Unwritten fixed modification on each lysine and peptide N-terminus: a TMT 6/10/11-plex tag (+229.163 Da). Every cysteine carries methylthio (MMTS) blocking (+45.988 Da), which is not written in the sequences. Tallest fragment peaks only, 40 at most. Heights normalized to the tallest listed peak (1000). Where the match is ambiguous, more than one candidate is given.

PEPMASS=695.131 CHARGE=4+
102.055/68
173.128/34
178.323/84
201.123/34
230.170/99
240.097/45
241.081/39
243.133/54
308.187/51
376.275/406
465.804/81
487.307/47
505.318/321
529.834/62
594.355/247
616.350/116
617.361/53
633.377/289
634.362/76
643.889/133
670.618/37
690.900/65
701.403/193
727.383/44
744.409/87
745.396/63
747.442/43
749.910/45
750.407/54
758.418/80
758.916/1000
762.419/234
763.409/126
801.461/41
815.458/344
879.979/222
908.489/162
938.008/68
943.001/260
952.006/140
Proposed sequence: TKLEQQ(deam)VDDLEGSLEQEK
Posterior probability: 90%
Not ruled out: TKLEQ(deam)QVDDLEGSLEQEK, 5%
Explained intensity: 86% | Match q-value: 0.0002
Identified fragments, assuming the first:
758.92 b9 2+
376.28 y1
815.46 b10 2+
505.32 y2
633.38 y3
943.00 b13-H2O 2+
594.36 b6 2+
762.42 y4
879.98 b11 2+
701.40 b8 2+
908.49 b12 2+
952.01 b13 2+
643.89 b7 2+
616.35 y3-NH3
230.17 tag ion
744.41 y4-H2O
465.80 b4 2+
102.06 imm(E)
745.40 y4-NH3
529.83 b5 2+
750.41 b9-NH3 2+
243.13 LE internal
308.19 y3-H2O 2+
487.31 y2-H2O
749.91 b9-H2O 2+
201.12 SL internal
173.13 SL-CO internal

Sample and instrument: Species: Mus musculus. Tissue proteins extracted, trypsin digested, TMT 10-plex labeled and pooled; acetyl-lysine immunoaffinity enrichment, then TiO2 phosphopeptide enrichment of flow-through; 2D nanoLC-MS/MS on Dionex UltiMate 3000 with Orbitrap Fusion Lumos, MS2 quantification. Experimental condition: strain: C57BL/6J; material: quadriceps muscle; extract: TiO2 phosphopeptide enrichment (acetyl-lysine flow-through); sex: female; mixed groups: young, aged, aged + Corylin, pooled reference. The sample was digested using trypsin. Instrument for these spectra: Orbitrap Fusion Lumos.